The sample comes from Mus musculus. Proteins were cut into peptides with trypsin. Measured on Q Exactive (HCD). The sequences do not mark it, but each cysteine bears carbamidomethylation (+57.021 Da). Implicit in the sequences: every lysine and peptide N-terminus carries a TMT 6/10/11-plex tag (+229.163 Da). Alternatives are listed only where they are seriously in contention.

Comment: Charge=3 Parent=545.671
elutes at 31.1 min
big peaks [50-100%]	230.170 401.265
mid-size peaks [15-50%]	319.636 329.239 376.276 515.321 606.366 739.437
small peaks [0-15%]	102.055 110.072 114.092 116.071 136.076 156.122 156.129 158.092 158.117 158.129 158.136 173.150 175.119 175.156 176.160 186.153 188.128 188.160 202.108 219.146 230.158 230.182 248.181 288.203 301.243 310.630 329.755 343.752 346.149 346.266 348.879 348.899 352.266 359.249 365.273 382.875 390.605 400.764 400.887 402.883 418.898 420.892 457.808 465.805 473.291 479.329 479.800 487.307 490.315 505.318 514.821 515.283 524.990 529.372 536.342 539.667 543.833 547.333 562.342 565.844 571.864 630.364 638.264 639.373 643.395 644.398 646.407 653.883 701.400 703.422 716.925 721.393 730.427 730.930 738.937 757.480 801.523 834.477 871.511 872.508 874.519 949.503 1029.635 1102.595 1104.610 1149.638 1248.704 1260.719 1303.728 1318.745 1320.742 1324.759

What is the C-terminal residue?
That is lysine (K).

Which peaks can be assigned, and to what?
y1 +K (376.276) | y2 +E (505.318) | y3 +T (606.366) | y4 +D (721.393) | y5 +L (834.477) | y6 +D (949.503) | y7^2 +K (653.883) | b1 +V (329.239) | b2^2 +K (343.752) | b3 +D (801.523) | b3^2 (401.265) | b4^2 +L (457.808) | b5 +D (1029.635) | b5^2 (515.321) | b6^2 +T (565.844) | b7^2 +E (630.364) | y1-NH3 (359.249) | y2-H2O (487.307) | a1 (301.243) | precursor-H2O^3 (539.667) | internal-KD (473.291) | internal-KDLD (701.400) | immonium E (102.055) | tag ion (230.170)

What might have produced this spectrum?
VKDLDTEK
Certainty: firm

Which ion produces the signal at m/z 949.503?
m/z 949.503 corresponds to y6, i.e. the last 6 residues (DLDTEK), charge 1+.